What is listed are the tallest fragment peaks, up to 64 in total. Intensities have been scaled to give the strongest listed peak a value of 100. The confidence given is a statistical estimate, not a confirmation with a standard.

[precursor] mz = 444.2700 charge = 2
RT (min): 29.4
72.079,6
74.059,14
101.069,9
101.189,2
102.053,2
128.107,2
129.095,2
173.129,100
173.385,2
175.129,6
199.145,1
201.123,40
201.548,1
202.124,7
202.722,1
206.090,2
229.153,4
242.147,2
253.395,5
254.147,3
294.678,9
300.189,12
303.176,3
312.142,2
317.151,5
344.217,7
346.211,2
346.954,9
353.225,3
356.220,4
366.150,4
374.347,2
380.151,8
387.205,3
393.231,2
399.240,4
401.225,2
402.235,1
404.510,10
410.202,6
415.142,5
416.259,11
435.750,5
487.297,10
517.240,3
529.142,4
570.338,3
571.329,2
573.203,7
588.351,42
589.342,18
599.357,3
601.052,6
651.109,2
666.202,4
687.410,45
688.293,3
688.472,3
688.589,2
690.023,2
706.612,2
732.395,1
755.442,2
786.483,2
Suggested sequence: TVVTAIQR (99%)
Modified residues: none
Chemical formula: C38H70N12O12
Calculated mass: 886.5236 Da
Error: +2.1 ppm
Intensity explained: 66%
Cleavages seen: 6 of 7
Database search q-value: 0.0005
Protein's organism: Haloferax mediterranei
Measured neutral mass: 886.525 Da
Stretches of unproven order: Q7-R8
Fragment matches:
72.079,6 imm. V
74.059,14 a1+
101.069,9 imm. Q
101.189,2 ?
102.053,2 ?
128.107,2 ?
129.095,2 ?
173.129,100 a2+
173.385,2 ?
175.129,6 ?
199.145,1 internal-VV
201.123,40 b2+
201.548,1 ?
202.124,7 ?
202.722,1 ?
206.090,2 ?
229.153,4 ?
242.147,2 internal-IQ
253.395,5 ?
254.147,3 ?
294.678,9 y5++
300.189,12 b3+
303.176,3 y2+
312.142,2 ?
317.151,5 ?
344.217,7 y6++
346.211,2 ?
346.954,9 ?
353.225,3 ?
356.220,4 ?
366.150,4 ?
374.347,2 ?
380.151,8 ?
387.205,3 ?
393.231,2 ?
399.240,4 y3-NH3+
401.225,2 ?
402.235,1 ?
404.510,10 ?
410.202,6 ?
415.142,5 ?
416.259,11 y3+
435.750,5 prec-NH3++
487.297,10 y4+
517.240,3 ?
529.142,4 ?
570.338,3 y5-H2O+
571.329,2 y5-NH3+
573.203,7 ?
588.351,42 y5+
589.342,18 ?
599.357,3 ?
601.052,6 ?
651.109,2 ?
666.202,4 ?
687.410,45 y6+
688.293,3 ?
688.472,3 ?
688.589,2 ?
690.023,2 ?
706.612,2 ?
732.395,1 ?
755.442,2 ?
786.483,2 y7+

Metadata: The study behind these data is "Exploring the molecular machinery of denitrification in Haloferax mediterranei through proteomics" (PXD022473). The sample originates from Haloferax mediterranei ATCC 33500. Sample conditions: strain: R-4 (ATCC 33500); material: membrane fraction (detergent micelles); genotype: wild type; treatment: anaerobic with 50 mM nitrate (denitrifying); time: 6 days anaerobic incubation; medium: 20% salt water with 0.5% yeast extract; extract: Triton X-100 solubilised membrane proteins; method: reversed-phase peptide LC, positive ESI QTOF, Auto MS/MS. The protein sample was treated with trypsin for digestion. Which fragmentation method? CID.